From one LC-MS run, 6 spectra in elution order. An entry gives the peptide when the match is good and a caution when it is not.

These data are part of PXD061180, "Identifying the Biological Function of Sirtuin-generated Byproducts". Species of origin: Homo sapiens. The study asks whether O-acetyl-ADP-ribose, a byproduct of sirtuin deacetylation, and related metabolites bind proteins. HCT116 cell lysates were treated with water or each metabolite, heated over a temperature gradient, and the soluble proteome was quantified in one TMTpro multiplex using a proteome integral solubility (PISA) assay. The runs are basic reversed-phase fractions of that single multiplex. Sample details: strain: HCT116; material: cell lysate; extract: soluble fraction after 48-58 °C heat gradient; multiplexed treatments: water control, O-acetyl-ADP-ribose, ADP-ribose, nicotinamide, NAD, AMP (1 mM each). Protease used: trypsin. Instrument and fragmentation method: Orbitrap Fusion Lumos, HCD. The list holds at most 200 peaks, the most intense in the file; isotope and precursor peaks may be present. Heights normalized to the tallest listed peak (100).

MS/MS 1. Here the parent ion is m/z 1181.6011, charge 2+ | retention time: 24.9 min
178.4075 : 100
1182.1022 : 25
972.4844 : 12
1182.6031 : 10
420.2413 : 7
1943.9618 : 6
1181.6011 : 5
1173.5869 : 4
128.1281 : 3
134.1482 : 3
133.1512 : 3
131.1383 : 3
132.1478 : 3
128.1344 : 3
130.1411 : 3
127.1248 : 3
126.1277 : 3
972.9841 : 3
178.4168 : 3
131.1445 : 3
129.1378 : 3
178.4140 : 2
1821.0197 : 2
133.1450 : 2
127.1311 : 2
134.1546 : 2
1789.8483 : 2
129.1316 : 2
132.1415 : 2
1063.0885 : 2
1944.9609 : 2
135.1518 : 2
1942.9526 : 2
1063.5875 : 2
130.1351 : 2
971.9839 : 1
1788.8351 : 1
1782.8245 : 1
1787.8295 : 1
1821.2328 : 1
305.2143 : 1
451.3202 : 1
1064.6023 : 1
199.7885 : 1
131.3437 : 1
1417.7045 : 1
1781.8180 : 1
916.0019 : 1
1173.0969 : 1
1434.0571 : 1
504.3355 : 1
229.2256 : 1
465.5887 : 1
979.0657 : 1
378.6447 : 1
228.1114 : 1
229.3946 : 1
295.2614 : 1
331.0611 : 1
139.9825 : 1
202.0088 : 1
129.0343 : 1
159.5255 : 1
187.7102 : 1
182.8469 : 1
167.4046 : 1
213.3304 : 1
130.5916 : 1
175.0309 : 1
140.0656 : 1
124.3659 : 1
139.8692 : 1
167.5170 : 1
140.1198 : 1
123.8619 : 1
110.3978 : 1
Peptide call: not identified

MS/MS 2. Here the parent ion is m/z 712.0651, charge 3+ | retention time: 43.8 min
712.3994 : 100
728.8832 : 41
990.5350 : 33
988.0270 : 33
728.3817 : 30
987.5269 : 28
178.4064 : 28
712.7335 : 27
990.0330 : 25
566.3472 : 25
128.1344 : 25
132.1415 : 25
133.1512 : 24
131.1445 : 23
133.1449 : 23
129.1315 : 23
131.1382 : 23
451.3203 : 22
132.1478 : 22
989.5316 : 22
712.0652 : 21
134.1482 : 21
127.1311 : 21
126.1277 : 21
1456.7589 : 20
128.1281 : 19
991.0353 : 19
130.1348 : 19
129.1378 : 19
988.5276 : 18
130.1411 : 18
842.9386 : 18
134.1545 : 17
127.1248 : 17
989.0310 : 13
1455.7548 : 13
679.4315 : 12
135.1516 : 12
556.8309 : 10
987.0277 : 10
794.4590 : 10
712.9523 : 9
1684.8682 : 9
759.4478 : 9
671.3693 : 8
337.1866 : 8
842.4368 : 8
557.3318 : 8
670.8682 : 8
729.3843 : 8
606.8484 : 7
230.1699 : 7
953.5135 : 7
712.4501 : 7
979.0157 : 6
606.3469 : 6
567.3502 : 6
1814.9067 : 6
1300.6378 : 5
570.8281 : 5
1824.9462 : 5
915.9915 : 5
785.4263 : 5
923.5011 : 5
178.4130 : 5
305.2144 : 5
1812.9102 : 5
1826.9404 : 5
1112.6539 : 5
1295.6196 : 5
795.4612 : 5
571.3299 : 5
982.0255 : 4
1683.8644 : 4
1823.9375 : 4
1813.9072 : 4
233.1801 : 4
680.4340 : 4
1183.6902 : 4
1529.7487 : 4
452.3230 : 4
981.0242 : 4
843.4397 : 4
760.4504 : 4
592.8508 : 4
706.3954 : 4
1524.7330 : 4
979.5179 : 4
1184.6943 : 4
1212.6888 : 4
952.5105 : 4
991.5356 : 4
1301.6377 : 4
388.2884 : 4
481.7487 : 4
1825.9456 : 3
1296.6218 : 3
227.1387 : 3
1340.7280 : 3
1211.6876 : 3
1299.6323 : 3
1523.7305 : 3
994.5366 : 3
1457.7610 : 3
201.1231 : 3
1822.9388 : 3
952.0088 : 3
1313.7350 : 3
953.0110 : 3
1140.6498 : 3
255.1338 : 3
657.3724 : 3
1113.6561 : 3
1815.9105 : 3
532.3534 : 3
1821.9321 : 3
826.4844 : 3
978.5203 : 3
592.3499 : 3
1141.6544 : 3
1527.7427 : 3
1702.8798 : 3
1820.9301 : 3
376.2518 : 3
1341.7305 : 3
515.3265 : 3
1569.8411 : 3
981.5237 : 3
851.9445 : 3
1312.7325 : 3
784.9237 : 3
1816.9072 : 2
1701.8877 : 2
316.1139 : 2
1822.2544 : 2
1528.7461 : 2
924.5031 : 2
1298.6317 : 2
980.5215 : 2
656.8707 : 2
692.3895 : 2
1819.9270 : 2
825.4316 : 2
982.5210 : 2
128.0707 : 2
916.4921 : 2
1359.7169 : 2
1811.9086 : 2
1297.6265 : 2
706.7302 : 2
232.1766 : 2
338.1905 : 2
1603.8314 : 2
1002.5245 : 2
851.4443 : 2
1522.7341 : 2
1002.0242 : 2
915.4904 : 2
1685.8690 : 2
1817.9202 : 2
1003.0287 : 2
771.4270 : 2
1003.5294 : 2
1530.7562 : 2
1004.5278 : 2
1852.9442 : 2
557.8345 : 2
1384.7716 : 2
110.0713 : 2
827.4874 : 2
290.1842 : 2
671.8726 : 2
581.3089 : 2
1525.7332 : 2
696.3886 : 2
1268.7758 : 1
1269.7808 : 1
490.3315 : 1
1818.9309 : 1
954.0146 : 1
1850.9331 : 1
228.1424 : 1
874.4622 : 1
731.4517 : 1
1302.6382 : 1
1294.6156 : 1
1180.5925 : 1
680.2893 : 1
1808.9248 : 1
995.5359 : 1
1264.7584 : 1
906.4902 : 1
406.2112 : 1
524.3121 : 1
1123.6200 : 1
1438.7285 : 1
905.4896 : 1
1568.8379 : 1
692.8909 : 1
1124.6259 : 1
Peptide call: unidentified

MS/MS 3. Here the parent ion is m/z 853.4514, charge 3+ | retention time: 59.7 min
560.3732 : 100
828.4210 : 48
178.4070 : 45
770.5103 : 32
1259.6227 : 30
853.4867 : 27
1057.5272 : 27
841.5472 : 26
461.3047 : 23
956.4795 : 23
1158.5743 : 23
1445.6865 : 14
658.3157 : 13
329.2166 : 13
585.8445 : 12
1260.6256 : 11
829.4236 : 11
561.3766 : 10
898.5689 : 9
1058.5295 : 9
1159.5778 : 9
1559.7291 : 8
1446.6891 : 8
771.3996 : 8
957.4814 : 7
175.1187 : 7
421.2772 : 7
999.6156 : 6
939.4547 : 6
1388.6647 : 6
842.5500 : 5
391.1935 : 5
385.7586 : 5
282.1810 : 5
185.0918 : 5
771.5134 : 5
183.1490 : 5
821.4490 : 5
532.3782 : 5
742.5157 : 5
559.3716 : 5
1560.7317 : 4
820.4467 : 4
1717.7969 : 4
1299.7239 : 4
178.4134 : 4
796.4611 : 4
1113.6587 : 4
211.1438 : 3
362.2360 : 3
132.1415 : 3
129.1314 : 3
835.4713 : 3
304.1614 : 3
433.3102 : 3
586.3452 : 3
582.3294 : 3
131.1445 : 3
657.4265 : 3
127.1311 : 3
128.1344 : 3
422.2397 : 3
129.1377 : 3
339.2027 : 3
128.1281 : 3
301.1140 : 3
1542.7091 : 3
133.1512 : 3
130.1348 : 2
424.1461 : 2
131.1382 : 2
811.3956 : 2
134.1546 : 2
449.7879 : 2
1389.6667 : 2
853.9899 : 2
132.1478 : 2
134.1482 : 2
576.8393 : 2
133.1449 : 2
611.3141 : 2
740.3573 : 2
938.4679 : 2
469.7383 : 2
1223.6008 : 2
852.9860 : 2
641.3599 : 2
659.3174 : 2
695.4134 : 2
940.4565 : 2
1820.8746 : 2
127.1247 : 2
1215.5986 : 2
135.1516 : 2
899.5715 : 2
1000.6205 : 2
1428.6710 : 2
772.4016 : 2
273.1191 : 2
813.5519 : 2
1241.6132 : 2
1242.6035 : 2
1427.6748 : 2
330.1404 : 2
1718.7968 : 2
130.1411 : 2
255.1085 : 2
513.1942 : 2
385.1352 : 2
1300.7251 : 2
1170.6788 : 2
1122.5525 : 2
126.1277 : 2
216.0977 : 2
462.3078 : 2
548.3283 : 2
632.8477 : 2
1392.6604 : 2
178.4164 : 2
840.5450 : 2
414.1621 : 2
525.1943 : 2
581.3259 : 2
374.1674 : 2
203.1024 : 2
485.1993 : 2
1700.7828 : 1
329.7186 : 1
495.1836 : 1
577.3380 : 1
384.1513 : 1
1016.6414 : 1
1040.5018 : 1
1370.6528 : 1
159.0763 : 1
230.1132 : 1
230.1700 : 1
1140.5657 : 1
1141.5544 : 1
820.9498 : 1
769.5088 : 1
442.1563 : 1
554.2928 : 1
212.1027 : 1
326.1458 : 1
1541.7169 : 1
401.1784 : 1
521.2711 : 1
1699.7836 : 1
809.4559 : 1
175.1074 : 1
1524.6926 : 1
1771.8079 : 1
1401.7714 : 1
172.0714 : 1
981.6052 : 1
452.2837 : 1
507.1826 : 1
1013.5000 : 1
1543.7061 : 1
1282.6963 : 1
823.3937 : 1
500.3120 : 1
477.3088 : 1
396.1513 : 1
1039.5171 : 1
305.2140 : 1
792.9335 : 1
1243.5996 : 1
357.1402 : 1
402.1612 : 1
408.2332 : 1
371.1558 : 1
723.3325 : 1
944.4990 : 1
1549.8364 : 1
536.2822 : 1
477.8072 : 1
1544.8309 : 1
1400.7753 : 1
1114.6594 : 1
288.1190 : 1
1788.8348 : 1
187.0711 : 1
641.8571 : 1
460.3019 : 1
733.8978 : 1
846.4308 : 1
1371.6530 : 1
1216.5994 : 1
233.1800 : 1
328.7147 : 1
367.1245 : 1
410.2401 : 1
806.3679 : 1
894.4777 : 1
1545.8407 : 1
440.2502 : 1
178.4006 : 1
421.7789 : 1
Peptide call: no confident match

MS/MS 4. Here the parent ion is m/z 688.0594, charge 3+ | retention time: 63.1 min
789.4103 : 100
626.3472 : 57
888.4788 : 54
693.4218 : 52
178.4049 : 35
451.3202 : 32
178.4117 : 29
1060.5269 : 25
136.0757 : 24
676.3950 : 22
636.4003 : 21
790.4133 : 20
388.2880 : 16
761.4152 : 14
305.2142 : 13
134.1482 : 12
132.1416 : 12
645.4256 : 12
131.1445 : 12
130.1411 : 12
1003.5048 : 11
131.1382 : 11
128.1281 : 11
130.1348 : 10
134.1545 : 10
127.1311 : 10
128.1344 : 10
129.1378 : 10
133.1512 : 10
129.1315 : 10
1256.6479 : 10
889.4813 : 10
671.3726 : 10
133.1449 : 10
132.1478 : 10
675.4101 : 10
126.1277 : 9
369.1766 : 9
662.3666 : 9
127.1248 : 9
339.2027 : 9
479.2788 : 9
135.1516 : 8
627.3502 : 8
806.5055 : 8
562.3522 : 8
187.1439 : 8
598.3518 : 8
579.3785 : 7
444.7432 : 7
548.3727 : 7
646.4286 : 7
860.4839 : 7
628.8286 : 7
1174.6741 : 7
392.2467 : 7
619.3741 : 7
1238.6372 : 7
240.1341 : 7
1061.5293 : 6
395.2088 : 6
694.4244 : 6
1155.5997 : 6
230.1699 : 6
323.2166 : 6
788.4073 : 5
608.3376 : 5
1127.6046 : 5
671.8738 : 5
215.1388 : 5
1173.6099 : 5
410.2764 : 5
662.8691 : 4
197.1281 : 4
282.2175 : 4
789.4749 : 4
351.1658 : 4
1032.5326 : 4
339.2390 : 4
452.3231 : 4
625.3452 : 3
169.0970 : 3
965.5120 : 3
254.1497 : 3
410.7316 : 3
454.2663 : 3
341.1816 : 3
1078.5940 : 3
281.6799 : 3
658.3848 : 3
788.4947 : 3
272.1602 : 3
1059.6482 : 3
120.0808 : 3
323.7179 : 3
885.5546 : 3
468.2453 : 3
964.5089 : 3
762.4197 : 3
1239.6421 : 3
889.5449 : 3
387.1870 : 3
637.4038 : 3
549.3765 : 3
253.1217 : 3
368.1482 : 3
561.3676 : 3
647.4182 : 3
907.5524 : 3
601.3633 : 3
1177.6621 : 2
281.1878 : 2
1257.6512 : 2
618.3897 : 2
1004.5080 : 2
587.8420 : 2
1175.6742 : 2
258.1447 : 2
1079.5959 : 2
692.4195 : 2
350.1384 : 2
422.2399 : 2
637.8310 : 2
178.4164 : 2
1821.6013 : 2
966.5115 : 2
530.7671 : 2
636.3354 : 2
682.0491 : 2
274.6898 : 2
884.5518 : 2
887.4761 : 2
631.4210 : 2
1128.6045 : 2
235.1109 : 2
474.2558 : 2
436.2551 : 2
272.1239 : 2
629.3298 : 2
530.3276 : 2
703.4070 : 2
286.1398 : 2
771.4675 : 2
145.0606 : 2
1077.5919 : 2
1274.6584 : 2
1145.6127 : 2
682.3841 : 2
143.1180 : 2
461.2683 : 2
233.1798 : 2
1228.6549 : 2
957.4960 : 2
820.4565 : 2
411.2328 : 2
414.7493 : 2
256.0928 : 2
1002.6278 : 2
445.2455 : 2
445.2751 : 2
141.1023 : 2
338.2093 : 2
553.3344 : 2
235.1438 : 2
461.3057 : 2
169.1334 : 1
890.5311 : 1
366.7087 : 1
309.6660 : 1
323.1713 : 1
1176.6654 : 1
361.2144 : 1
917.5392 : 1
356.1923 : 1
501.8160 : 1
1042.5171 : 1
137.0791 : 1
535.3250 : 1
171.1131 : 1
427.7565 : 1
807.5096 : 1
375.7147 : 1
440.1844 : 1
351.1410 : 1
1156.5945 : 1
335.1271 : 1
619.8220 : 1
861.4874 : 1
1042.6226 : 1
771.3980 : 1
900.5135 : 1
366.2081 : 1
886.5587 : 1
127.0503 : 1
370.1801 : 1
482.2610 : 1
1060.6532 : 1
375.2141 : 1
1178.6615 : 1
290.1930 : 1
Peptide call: not identified

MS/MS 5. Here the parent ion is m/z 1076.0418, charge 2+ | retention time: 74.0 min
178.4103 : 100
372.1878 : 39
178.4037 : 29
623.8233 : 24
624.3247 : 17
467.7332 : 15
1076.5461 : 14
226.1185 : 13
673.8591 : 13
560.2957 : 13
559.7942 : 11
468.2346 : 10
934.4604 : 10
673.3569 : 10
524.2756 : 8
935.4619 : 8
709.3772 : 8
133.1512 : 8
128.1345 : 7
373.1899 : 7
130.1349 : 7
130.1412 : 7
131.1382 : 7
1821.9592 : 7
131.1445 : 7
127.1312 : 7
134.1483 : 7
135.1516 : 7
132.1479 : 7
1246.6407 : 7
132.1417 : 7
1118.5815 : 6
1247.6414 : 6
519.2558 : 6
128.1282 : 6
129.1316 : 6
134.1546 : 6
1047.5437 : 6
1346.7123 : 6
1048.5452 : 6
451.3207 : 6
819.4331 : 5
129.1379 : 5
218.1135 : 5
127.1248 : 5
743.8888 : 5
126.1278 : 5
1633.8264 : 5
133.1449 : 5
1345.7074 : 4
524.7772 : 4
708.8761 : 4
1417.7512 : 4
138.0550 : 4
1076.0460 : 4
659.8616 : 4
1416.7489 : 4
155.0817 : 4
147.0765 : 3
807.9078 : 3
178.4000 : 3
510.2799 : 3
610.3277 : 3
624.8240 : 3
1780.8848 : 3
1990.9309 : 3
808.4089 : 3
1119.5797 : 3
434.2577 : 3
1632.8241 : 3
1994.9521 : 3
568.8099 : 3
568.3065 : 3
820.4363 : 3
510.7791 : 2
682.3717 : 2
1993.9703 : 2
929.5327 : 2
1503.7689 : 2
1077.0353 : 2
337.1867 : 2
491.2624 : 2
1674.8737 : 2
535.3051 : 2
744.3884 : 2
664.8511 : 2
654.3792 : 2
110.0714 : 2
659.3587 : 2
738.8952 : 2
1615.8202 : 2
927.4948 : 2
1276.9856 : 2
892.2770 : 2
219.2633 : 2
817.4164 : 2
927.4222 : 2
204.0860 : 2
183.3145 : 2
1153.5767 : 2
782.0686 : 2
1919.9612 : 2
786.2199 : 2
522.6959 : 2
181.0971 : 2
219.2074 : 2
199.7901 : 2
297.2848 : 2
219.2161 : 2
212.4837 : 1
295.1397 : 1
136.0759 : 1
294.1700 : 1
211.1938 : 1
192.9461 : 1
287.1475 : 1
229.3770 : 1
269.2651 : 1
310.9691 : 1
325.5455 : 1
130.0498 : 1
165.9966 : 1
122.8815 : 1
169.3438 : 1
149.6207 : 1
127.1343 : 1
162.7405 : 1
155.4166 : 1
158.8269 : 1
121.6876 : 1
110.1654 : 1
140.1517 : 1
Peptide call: unknown

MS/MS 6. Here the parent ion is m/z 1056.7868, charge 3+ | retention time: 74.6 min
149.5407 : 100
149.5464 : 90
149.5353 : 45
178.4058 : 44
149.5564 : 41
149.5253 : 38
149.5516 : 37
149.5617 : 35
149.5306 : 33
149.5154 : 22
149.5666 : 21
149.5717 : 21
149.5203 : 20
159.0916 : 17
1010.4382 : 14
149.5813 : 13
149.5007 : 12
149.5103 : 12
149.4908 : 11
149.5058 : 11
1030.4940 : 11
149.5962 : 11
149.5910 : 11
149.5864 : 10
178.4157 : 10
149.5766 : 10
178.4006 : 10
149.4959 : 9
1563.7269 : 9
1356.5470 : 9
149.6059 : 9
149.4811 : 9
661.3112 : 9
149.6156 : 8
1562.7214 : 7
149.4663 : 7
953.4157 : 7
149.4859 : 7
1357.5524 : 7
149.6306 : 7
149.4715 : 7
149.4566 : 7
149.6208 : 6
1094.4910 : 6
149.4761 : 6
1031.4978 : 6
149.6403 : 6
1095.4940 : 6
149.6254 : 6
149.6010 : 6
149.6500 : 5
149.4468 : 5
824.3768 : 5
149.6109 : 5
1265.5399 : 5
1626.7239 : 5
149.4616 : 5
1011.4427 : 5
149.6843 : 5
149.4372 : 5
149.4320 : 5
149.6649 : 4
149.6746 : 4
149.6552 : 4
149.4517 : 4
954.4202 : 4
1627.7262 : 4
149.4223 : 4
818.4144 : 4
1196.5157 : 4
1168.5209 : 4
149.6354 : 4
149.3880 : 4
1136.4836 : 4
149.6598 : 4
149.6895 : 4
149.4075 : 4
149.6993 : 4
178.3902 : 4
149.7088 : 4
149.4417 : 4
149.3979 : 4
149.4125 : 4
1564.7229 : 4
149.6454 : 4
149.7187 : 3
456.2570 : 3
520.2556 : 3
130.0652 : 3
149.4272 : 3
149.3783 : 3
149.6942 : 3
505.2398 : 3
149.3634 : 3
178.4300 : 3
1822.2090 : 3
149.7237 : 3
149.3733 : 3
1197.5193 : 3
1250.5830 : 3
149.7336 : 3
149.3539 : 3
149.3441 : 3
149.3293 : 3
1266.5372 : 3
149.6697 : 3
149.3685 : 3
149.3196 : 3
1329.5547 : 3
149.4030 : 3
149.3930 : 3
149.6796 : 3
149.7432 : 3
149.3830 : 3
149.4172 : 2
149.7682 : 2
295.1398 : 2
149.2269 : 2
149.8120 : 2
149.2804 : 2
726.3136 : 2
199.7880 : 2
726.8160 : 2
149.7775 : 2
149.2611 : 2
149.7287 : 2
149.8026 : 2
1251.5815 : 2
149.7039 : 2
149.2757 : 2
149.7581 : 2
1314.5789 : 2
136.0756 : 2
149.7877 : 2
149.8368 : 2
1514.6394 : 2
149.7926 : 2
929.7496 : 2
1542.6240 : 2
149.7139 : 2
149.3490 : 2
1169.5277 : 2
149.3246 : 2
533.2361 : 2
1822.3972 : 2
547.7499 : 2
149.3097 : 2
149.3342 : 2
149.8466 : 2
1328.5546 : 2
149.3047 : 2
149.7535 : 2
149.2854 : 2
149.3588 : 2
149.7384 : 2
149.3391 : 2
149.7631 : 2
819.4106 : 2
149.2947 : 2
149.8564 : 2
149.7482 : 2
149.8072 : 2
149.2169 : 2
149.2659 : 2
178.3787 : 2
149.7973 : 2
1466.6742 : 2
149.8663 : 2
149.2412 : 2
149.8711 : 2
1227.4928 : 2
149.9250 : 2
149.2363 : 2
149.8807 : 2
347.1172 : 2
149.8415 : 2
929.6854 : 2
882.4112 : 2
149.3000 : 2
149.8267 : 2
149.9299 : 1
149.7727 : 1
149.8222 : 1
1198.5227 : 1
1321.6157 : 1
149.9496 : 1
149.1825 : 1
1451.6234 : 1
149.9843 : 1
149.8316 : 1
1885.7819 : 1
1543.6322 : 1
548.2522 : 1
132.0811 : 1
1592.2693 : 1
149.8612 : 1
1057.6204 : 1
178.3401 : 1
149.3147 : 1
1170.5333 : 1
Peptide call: unassigned